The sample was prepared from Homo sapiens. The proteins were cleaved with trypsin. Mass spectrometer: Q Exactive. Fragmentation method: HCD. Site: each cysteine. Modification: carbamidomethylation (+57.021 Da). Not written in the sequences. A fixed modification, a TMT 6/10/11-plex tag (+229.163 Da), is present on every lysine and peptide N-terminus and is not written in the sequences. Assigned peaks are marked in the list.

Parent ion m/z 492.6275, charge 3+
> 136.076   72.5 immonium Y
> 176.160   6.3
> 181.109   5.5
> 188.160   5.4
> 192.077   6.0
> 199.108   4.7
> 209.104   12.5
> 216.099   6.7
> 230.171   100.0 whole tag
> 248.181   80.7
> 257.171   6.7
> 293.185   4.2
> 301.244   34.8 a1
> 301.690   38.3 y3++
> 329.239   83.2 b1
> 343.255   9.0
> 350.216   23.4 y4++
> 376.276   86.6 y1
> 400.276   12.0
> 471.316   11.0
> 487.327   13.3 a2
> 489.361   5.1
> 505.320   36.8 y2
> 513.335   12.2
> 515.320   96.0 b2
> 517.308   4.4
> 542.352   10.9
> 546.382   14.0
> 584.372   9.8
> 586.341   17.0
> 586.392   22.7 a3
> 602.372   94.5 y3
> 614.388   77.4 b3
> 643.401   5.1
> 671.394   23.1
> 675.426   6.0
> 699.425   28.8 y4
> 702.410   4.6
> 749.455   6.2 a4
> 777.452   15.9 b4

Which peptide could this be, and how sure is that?
VWVYPPEK (high, 99%)

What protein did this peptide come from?
Hemopexin (HPX, P02790), residues 116 to 123.

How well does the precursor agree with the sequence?
Theoretical m/z 492.6269; mass error +1.1 ppm.